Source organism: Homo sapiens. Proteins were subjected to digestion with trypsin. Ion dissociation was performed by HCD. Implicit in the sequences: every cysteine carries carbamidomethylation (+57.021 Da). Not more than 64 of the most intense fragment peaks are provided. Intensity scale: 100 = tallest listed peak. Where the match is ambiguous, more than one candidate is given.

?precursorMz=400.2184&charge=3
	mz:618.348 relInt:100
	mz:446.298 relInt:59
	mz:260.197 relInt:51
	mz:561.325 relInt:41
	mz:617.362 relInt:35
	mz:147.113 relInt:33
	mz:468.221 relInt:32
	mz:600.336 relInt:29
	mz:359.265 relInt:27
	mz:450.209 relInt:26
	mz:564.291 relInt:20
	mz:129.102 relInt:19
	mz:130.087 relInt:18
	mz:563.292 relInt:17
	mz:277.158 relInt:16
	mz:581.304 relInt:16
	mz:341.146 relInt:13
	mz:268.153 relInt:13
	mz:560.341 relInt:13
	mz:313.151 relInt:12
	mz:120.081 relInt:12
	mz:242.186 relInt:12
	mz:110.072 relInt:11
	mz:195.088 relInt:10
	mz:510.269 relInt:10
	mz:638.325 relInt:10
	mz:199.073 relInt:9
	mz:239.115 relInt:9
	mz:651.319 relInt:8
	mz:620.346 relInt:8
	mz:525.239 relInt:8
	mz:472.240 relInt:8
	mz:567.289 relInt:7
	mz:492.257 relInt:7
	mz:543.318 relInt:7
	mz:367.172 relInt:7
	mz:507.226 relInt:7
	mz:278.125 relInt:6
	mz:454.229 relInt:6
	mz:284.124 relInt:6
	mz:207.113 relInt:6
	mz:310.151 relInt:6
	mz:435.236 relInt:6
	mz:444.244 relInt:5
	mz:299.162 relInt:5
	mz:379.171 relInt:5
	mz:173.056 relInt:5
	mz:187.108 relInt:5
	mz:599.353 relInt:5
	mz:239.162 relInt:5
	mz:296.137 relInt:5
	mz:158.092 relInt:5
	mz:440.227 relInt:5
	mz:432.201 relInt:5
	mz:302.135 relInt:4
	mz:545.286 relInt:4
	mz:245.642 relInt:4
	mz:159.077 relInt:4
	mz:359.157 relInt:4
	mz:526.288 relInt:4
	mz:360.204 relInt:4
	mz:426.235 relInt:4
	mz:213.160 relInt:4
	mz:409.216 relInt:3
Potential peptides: {"ATHGTLGN[Deamidated]SVLK": "confident, 98%"}
Modified residues: deamidation on N8 | Molecular formula: C51H87N15O18 | Matched intensity: 68% | Backbone bonds with an ion: 9 of 11 | Protein: Solute carrier family 22 member 12 (SLC22A12, Q96S37) | Residues: 538-549
Matched peaks:
110.072: imm(H)
129.102: y1-H2O
130.087: y1-NH3
147.113: y1
159.077: internal GT
173.056: internal GN[Deamidated]
187.108: internal SV
195.088: internal HG
213.160: internal VL
239.115: internal TH
242.186: y2-H2O
260.197: y2
278.125: internal THG-H2O
284.124: internal N[Deamidated]SV-H2O
296.137: internal THG
302.135: internal N[Deamidated]SV
310.151: b3
359.157: internal GN[Deamidated]SV
359.265: y3
367.172: b4
440.227: a5
446.298: y4
450.209: b5-H2O
468.221: b5
543.318: y5-H2O
561.325: y5
563.292: b6-H2O
581.304: b6
600.336: y6-H2O
618.348: y6
638.325: b7